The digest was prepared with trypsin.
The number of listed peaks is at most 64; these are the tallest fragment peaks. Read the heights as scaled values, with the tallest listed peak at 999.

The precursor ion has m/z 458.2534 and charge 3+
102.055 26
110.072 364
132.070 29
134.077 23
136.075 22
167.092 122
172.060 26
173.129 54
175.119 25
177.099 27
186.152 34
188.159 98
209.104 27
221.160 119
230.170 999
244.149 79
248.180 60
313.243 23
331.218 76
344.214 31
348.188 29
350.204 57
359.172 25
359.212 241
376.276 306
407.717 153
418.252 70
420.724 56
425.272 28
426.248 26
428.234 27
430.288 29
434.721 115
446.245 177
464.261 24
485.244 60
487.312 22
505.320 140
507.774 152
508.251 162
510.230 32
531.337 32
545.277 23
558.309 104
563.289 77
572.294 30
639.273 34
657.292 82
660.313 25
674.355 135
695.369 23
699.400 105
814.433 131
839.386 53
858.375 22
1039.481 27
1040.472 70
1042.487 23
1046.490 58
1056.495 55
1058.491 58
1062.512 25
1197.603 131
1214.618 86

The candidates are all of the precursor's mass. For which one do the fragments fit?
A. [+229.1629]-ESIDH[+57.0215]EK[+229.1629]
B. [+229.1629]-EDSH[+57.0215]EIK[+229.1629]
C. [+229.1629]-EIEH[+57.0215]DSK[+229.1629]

Best fit: A
b and y ions that find a matching peak: 12 for A, 3 for B and 3 for C.

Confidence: fairly confident, 90%
Peak identities:
230.170	cleaved tag
110.072	H immonium
376.276	y1
359.212	b1
446.245	b2
407.717	y4^2+
507.774	y6^2+
505.320	y2
674.355	b4
814.433	y4
434.721	b5^2+
699.400	y3
331.218	a1
418.252	a2
350.204	y3^2+
531.337	a3
510.230	int SIDH[+57.0215]
428.234	b2-H2O
102.055	E immonium
464.261	y5^2+
487.312	y2-H2O